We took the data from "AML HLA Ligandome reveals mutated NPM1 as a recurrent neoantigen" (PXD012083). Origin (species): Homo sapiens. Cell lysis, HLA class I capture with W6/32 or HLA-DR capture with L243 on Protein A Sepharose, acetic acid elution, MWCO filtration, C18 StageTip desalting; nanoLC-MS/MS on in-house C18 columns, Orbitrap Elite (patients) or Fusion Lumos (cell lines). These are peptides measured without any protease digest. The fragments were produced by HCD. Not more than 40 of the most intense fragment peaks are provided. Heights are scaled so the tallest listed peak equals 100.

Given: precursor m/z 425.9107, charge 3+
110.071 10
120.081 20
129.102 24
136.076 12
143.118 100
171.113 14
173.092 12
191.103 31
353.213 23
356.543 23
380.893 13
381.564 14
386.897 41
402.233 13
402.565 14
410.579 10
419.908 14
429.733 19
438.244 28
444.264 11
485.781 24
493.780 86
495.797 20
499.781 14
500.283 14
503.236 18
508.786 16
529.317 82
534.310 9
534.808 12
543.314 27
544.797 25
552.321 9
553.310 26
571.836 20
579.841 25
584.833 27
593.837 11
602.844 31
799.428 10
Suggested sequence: GIDRYPRKVTA - very strong, 99%
Mods: none; Molecular formula: C56H94N18O16; Monoisotopic mass: 1274.7095 Da; Mass error: +0.6 ppm; Intensity explained: 47%; Protein's organism: Homo sapiens; Precursor neutral mass: 1274.710 Da; Order not shown by the fragments: G1-I2, R4-R7
Fragment matches: [(136.076, "Y immonium"), (143.118, "a2"), (171.113, "b2"), (173.092, "y2-H2O"), (191.103, "y2"), (419.908, "p-H2O+++"), (429.733, "b7++"), (493.780, "b8++"), (495.797, "y8++"), (534.310, "b9-H2O++"), (534.808, "b9-H2O++ isotope"), (543.314, "b9++"), (544.797, "y9-NH3++"), (553.310, "y9++"), (584.833, "b10-H2O++"), (593.837, "b10++")]